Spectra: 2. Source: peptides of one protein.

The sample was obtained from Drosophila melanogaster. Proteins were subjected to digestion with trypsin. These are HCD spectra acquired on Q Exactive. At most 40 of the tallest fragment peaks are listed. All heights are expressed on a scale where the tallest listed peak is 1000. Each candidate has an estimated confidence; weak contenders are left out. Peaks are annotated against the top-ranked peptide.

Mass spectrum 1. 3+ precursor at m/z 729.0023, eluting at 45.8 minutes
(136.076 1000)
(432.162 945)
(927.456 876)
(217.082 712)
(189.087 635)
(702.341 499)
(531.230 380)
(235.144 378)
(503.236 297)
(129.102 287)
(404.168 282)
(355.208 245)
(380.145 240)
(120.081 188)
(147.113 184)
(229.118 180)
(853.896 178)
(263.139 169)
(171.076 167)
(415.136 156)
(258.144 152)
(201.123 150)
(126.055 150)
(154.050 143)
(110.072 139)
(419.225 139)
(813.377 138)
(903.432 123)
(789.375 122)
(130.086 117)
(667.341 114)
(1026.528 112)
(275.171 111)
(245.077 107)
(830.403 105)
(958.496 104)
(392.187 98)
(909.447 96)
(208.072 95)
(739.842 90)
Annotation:
- F immonium, 120.081
- y1-H2O, 129.102
- y1-NH3, 130.086
- Y immonium, 136.076
- y1, 147.113
- a2, 189.087
- internal-VE-CO, 201.123
- b2, 217.082
- internal-VE, 229.118
- internal-YV-CO, 235.144
- internal-DE, 245.077
- y2-NH3, 258.144
- internal-YV, 263.139
- y2, 275.171
- b3, 380.145
- y6, 702.341
- y12++, 739.842
- y13++, 789.375
- y7-NH3, 813.377
- y7, 830.403
- y14++, 853.896
- y15++, 903.432
- y8, 958.496
Likeliest peptide: SEYVEVDEFEKQPNSEQK
Estimated confidence: secure
Lower-ranked matches: none

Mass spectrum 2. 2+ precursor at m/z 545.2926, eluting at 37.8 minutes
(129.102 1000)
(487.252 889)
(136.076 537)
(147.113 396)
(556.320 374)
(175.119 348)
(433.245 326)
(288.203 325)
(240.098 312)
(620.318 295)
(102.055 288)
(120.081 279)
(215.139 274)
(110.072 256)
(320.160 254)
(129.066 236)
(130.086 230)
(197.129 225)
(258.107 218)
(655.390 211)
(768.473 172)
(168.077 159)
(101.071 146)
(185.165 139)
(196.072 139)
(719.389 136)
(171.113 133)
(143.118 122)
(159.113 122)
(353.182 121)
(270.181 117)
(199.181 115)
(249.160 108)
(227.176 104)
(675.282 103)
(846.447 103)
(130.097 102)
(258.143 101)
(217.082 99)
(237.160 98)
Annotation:
- Q immonium, 101.071
- a1, 102.055
- y1, 175.119
- b2-H2O, 240.098
- b2, 258.107
- b3-H2O, 353.182
- y5-CH4SO, 556.320
- y5, 620.318
- y6-CH4SO, 655.390
- y6, 719.389
- y7-CH4SO, 768.473
Likeliest peptide: EQLVGLM[Oxidation]QR
Estimated confidence: probable
Lower-ranked matches: none

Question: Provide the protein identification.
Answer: RNA helicase (l(2)37Cb, Q9VIZ3).

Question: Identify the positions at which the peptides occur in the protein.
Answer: SEYVEVDEFEKQPNSEQK (163-180), EQLVGLMQR (769-777).

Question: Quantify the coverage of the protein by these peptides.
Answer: Coverage by residue: 27 of 894 (3%).